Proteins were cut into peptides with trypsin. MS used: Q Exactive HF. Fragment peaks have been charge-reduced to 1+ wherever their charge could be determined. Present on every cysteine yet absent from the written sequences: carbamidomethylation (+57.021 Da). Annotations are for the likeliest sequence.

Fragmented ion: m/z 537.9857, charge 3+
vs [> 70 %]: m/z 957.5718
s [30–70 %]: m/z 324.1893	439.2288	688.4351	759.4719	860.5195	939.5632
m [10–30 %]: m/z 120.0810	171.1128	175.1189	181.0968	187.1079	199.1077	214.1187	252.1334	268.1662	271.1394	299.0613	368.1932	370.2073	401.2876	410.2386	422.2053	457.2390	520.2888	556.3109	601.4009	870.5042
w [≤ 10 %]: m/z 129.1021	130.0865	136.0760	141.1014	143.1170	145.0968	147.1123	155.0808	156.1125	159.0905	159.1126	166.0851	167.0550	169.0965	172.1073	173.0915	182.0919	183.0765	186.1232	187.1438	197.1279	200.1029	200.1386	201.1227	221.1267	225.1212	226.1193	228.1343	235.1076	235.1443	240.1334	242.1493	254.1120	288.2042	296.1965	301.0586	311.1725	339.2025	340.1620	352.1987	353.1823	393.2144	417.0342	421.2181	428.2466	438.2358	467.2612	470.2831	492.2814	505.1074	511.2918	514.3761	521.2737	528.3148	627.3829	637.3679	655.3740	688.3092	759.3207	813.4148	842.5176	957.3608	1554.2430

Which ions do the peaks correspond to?
175.1189 is y1, 288.2042 is y2, 401.2876 is y3, 514.3761 is y4, 601.4009 is y5, 688.4351 is y6, 759.4719 is y7, 860.5195 is y8, 957.5718 is y9, 200.1029 is b2, 271.1394 is b3, 370.2073 is b4, 457.2390 is b5, 556.3109 is b6, 655.3740 is b7, 842.5176 is y8-H2O, 939.5632 is y9-H2O, 470.2831 is y9-H2O++, 182.0919 is b2-H2O, 183.0765 is b2-NH3, 254.1120 is b3-NH3, 352.1987 is b4-H2O, 353.1823 is b4-NH3, 439.2288 is b5-H2O, 637.3679 is b7-H2O, 172.1073 is a2, 528.3148 is a6, 627.3829 is a7, 143.1170 is internal AV-CO, 145.0968 is internal TA-CO, 155.0808 is internal TA-H2O, 159.1126 is internal VS-CO, 169.0965 is internal VS-H2O, 171.1128 is internal AV, 173.0915 is internal TA, 181.0968 is internal PT-H2O, 187.1079 is internal VS, 197.1279 is internal VP, 199.1077 is internal PT, 201.1227 is internal SL, 242.1493 is internal AAV, 296.1965 is internal VVP

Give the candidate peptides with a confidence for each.
QAAVSVVPTASSLIIR
P(correct): 99%

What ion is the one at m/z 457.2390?
Peak at m/z 457.2390, assigned b5: the first 5 residues (QAAVS), charge 1+.

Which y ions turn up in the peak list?
y1, y2, y3, y4, y5, y6, y7, y8 and y9.